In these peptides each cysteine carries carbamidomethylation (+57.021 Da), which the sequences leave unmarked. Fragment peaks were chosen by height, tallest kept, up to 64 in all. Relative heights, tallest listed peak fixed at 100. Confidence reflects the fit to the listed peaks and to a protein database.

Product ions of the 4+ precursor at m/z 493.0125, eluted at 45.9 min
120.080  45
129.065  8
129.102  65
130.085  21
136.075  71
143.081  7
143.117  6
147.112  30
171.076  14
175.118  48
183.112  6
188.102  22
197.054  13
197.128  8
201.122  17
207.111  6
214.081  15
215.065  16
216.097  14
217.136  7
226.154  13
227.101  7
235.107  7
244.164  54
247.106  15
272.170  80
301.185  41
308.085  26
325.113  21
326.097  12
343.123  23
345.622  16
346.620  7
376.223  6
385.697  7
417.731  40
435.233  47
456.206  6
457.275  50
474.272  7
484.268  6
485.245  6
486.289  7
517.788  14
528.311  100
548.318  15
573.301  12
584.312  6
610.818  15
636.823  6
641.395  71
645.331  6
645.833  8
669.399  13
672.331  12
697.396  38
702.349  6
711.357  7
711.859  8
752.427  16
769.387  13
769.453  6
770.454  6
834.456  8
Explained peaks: Y immonium 136.08 | y1 175.12 | y2 272.17 | b8^2 417.73 | y3 435.23 | b9^2 474.27 | b5 485.25 | b10^2 517.79 | y4 548.32 | b11-H2O^2 573.30 | b6 584.31 | b12^2 610.82 | y11^2 636.82 | y5-NH3 645.33 | a7 669.40 | b7 697.40 | b14-H2O^2 702.35 | b14^2 711.36 | b14^2 iso1 711.86 | b8 834.46
Match: RAGEAVIHLSEGSNLYPR
Certainty: confident
Mods: none
Precursor error: +1.6 ppm
Cleavages seen: 11 of 17
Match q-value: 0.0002
Protein match: Chitin synthase 2 (CHS2, P14180)
Protein positions: 103-120
Observed mass: 1968.021 Da
Residues the ladder does not order: R1-A5, E11-G12, S13-N14

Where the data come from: Species of origin: Saccharomyces cerevisiae. Sample details: strain: BY4742 derivative; material: purified oligosaccharyltransferase complex; genotype: OST3 complex only (ost6 deletion, OST3 overexpression, OST4-1D4 tag); extract: tryptic peptides, EndoH deglycosylated. Protease for the digest: trypsin. Fragment spectra were generated by HCD and measured on Q Exactive.